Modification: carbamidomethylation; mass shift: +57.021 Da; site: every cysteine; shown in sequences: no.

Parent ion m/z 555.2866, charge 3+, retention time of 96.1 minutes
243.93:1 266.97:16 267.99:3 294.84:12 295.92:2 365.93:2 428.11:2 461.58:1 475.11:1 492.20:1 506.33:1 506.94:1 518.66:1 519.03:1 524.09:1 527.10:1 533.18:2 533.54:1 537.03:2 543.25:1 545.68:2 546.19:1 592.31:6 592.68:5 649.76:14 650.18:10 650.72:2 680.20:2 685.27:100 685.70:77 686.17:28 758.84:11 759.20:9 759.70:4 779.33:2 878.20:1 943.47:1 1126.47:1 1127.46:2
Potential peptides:
* FFADFSAVVHDLAPK (prob. 99%)
Calculated monoisotopic mass: 1662.8406 Da
Precursor mass error: -1.6 ppm
Matched intensity: 49%
Neutral mass: 1662.838 Da
Order not fixed by the main ion series: F5-V8, V9-D11, L12-K15
Ion assignments:
| m/z | ion |
|---|---|
| 428.11 | y4+ |
| 779.33 | y7+ |
| 592.31 | y11++ |
| 649.76 | y12++ |
| 685.27 | y13++ |
| 758.84 | y14++ |
| 294.84 | b2+ |
| 365.93 | b3+ |
| 266.97 | a2+ |

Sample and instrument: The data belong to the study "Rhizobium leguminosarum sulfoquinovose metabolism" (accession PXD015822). The analysed material came from Rhizobium cf. leguminosarum. Experimental condition: material: whole cell lysate; treatment: sulfoquinovose. The enzyme used for digestion was trypsin. Measured on LTQ Orbitrap Elite (CID). Low-resolution MS/MS; allow 0.5 m/z on fragment masses.